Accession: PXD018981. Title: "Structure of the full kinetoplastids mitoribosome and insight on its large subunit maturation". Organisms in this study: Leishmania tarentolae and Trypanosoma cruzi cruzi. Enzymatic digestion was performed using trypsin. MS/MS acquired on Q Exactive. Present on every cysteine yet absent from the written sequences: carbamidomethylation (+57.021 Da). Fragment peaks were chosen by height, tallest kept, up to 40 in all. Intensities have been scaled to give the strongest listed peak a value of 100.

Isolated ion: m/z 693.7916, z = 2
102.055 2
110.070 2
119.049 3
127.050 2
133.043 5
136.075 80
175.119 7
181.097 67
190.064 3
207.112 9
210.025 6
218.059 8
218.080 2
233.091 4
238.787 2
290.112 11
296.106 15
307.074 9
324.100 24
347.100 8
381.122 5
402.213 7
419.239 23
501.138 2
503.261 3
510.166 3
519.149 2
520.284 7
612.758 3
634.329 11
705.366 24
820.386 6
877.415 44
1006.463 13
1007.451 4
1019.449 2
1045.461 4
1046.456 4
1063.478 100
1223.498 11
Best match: YCGEGDANTPFR
Reliability: 0.99
PTMs: only the fixed ones | Molecular formula: C58H83N17O21S | Theoretical neutral mass: 1385.5670 Da | Mass error: +1.2 ppm | Bonds covered: 10 of 11 | Order taken from the database: P10-F11
Assigned peaks: 175.119 y1, 419.239 y3, 520.284 y4, 634.329 y5, 705.366 y6, 820.386 y7, 877.415 y8, 1006.463 y9, 1063.478 y10, 1223.498 y11, 324.100 b2, 381.122 b3, 510.166 b4, 402.213 y3-NH3, 503.261 y4-NH3, 1045.461 y10-H2O, 1046.456 y10-NH3, 296.106 a2, 190.064 internal CG-CO, 218.059 internal CG, 347.100 internal CGE, 102.055 imm(E), 133.043 imm(C(cam)), 136.075 imm(Y)